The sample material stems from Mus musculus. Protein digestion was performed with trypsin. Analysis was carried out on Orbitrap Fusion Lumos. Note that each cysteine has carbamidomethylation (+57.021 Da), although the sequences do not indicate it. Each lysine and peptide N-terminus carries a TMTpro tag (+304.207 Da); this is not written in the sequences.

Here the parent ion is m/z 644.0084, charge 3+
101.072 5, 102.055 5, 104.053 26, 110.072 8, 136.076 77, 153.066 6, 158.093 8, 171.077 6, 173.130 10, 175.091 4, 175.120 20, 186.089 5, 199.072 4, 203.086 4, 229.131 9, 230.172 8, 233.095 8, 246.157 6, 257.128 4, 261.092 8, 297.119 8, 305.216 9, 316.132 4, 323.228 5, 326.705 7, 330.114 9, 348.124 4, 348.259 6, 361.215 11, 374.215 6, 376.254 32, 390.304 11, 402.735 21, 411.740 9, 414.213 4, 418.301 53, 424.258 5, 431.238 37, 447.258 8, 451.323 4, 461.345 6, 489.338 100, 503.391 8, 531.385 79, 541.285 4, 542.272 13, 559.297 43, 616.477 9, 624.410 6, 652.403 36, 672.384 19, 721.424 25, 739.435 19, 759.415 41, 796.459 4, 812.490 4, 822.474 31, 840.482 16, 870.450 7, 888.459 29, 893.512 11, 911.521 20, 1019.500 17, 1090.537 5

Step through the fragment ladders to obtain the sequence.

Precursor at m/z 644.0084 and 3+, hence neutral mass 1929.003 Da.

y-ion series, C-terminus onward, starting at 19.018 (water plus a proton):
y1 175.120: +156.102 = R
y2 246.157: +71.037 = A
y 374.215: +128.058 = a gap that could be Q, or A + G
y 431.238: +57.023 = G
y 559.297: +128.059 = Q
y 672.384: +113.087 = L/I
y 759.415: +87.031 = S
y 888.459: +129.044 = E
y 1019.500: +131.041 = M
y 1090.537: +71.037 = A
MH+ exceeds the last y ion by 839.47, corresponding to a gap that this step does not resolve

b series, N-terminal residue first, counted from a proton (1.007):
b1 376.254: +375.247 = A with the terminal +304.21
b2 489.338: +113.084 = L/I
b3 652.403: +163.065 = Y
b4 739.435: +87.032 = S
b5 840.482: +101.047 = T
b6 911.521: +71.039 = A

Result: ALYSTAMESLQG[128.058 Da]AR, incomplete where a mass is shown. L is written for L/I.

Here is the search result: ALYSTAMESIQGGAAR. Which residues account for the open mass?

128.058: GA, 128.059 by calculation
Calculated mass 1928.995 Da; observed 1929.003 Da.

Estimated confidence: confident, 99%
Fragment assignments: 101.072 [imm. Q], 102.055 [imm. E], 104.053 [imm. M], 136.076 [imm. Y], 158.093 [y1-NH3], 175.091 [internal-AM-CO], 175.120 [y1], 186.089 [internal-QG], 203.086 [internal-AM], 229.131 [y2-NH3], 233.095 [internal-ME-CO], 246.157 [y2], 257.128 [internal-GGAA], 261.092 [internal-ME], 305.216 [tag ion], 330.114 [internal-MES-H2O], 348.124 [internal-MES], 348.259 [a1], 374.215 [y4], 376.254 [b1], 414.213 [y5-NH3], 431.238 [y5], 461.345 [a2], 489.338 [b2], 542.272 [y6-NH3], 559.297 [y6], 624.410 [a3], 652.403 [b3], 672.384 [y7], 721.424 [b4-H2O], 739.435 [b4], 759.415 [y8], 812.490 [a5], 822.474 [b5-H2O], 840.482 [b5], 870.450 [y9-H2O], 888.459 [y9], 893.512 [b6-H2O], 911.521 [b6], 1019.500 [y10], 1090.537 [y11]